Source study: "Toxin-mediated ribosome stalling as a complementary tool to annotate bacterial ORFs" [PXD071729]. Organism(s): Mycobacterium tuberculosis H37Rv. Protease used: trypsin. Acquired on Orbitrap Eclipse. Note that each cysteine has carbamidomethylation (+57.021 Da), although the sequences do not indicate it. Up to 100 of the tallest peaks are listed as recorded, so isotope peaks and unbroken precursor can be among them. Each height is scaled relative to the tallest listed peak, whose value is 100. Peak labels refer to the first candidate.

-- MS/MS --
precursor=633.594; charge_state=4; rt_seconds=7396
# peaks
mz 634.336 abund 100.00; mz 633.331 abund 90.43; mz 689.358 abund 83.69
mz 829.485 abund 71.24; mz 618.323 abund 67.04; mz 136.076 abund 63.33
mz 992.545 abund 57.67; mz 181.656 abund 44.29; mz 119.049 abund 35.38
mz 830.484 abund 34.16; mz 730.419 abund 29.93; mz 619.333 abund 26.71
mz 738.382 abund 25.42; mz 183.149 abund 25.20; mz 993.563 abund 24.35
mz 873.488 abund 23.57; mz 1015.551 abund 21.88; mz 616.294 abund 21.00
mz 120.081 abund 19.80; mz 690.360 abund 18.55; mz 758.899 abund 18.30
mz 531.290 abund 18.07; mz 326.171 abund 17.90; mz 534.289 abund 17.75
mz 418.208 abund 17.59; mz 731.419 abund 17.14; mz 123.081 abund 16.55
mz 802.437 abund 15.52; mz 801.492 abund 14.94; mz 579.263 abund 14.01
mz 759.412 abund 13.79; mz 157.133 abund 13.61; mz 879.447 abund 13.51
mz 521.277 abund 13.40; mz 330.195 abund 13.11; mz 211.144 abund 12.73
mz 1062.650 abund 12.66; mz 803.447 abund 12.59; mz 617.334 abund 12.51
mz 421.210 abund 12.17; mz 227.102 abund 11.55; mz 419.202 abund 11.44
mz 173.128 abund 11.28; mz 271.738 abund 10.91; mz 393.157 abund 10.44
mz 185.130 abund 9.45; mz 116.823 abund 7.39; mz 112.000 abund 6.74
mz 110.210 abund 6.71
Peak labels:
* 418.208 = y3
* 531.290 = y4
* 618.323 = y5
* 689.358 = y6
* 802.437 = y7
* 873.488 = y8
* 1015.551 = y10
* 211.144 = b2
* 534.289 = b5
* 730.419 = b7
* 829.485 = b8
* 992.545 = b9
* 183.149 = a2
* 801.492 = a8
* 157.133 = internal-AI-CO
* 185.130 = internal-AI
* 227.102 = internal-PE
* 326.171 = internal-EPV
* 421.210 = internal-PPPE
* 617.334 = internal-PPPEPV
* 136.076 = imm. Y
* 690.360 = y6+i
* 731.419 = b7+i
* 803.447 = y7+i
* 830.484 = b8+i
Leading candidate: LPPPEPVVYPLDQAAAAIASLENR
Estimated probability: 0.99
Alternative assignments: none
Mods: none | Calculated mass: 2530.3431 Da | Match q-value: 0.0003 | Precursor neutral mass: 2530.347 Da | Residues the ladder does not order: L1-P2, P3-E5, P6-V7, P10-A14, E22-R24